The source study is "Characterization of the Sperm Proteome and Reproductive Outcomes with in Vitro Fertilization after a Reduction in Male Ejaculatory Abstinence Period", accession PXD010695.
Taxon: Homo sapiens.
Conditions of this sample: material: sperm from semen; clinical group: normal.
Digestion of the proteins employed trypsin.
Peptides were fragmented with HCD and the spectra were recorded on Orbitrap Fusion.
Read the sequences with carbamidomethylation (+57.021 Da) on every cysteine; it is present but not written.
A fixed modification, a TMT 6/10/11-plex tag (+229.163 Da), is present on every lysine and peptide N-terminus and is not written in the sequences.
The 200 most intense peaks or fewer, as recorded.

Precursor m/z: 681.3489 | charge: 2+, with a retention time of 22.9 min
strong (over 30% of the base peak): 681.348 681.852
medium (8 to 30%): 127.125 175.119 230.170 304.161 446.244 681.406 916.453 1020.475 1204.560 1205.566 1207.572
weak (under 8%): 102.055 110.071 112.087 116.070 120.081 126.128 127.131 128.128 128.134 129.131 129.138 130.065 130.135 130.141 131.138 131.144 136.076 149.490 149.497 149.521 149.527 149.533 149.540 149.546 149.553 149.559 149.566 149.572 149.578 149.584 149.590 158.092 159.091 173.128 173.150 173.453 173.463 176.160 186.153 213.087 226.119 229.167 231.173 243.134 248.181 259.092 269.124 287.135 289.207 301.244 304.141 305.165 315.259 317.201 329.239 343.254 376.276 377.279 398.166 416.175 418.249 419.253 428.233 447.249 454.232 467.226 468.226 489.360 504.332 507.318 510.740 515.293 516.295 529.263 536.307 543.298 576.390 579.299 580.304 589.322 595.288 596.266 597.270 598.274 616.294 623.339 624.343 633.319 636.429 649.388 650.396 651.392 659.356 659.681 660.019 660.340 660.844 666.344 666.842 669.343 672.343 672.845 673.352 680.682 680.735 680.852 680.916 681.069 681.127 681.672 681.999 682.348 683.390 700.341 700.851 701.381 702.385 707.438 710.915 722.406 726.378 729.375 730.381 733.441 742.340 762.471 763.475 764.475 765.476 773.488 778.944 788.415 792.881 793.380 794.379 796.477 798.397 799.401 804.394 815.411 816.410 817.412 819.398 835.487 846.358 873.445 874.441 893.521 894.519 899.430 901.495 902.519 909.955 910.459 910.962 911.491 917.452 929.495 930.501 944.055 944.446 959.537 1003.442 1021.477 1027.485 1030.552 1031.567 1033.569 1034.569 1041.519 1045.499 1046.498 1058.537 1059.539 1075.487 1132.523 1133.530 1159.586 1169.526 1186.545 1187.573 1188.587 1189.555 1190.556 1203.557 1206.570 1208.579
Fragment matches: 175.119 = y1 +R; 304.161 = y2 +E; 633.319 = y5 +SLE; 819.398 = y6 +W; 916.453 = y7 +P; 1045.499 = y8 +E; 317.201 = b1 +S; 446.244 = b2 +E; 543.298 = b3 +P; 729.375 = b4 +W; 816.410 = b5 +S; 929.495 = b6 +L; 1058.537 = b7 +E; 1187.573 = b8 +E; 158.092 = y1-NH3; 287.135 = y2-NH3; 416.175 = y3-NH3; 529.263 = y4-NH3; 616.294 = y5-NH3; 899.430 = y7-NH3; 1027.485 = y8-H2O; 428.233 = b2-H2O; 798.397 = b5-H2O; 911.491 = b6-H2O; 289.207 = a1; 418.249 = a2; 701.381 = a4; 788.415 = a5; 901.495 = a6; 1159.586 = a8; 672.343 = parent-H2O^2+; 681.348 = parent^2+; 742.340 = internal PWSLEE; 102.055 = imm. E; 112.087 = imm. R-NH3; 159.091 = imm. W; 230.170 = tag ion; 126.128 = reporter; 127.125 = reporter; 127.131 = reporter; 128.128 = reporter; 128.134 = reporter; 129.131 = reporter; 129.138 = reporter; 130.135 = reporter; 130.141 = reporter; 131.138 = reporter; 131.144 = reporter; 231.173 = tag ion M+1; 305.165 = y2 M+1; 419.253 = a2 M+1; 447.249 = b2 M+1; 672.845 = parent-H2O^2+ M+1; 673.352 = parent-H2O^2+ M+2; 681.852 = parent^2+ M+1; 682.348 = parent^2+ M+2; 702.385 = a4 M+1; 730.381 = b4 M+1; 799.401 = b5-H2O M+1; 817.412 = b5 M+1; 917.452 = y7 M+1; 930.501 = b6 M+1; 1046.498 = y8 M+1; 1059.539 = b7 M+1
First choice: SEPWSLEER
Assignment confidence: 0.99
Formula: C57[13C]4H93N14[15N]O20
Theoretical neutral mass: 1360.6826 Da
Error: +0.5 ppm
Intensity explained: 69%
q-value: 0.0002
Protein match: Mitochondria-eating protein (SPATA18, Q8TC71)
Location: 198-206
Observed mass: 1360.683 Da
Apparently also in the isolation window: VMEHFIK [z=2] - 376.276 = y1; 489.360 = y2; 589.322 = b3; 636.429 = y3; 726.378 = b4; 773.488 = y4; 873.445 = b5; 1033.569 = y6